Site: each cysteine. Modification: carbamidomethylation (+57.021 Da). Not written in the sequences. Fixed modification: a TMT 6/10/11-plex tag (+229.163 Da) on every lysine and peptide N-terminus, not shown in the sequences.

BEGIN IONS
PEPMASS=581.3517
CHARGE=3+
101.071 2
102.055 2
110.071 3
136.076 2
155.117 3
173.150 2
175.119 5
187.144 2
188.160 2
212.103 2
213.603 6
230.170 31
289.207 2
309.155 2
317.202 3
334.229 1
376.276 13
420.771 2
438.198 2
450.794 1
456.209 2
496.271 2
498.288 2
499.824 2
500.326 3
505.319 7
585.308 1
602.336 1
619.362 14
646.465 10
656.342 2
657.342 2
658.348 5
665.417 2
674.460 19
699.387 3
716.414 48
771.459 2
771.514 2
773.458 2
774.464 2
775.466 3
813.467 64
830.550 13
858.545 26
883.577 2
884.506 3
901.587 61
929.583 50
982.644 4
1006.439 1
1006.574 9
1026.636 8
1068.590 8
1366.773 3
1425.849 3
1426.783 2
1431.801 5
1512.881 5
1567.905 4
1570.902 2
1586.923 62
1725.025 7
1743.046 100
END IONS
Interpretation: SKPSAPPNEK, probability 99%
Cleavages seen: 9 of 9
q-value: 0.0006
Protein: F-BAR domain only protein 2 (FCHO2, Q0JRZ9)
Neutral mass: 1741.033 Da
Annotated peaks:
mz,ion
376.28,y1
505.32,y2
619.36,y3
716.41,y4
813.47,y5
884.51,y6
1068.59,y8
1425.85,y9
317.20,b1
674.46,b2
771.51,b3
858.55,b4
929.58,b5
1026.64,b6
1366.77,b9
602.34,y3-NH3
699.39,y4-NH3
420.77,b4-H2O++
289.21,a1
646.47,a2
830.55,a4
901.59,a5
212.10,internal PN
309.16,internal PPN
438.20,internal PPNE
102.06,immonium E
230.17,tag ion

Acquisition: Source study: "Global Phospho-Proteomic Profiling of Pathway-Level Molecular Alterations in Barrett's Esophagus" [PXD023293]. Material from Homo sapiens was analysed. Sample conditions: material: esophageal biopsy; multiplexed: Barrett's esophagus, paired adjacent normal and non-Barrett's control biopsies. The enzyme used for digestion was trypsin. Instrument of acquisition: Q Exactive HF-X. Fragments with a clear isotope pattern were recalculated as singly charged ions.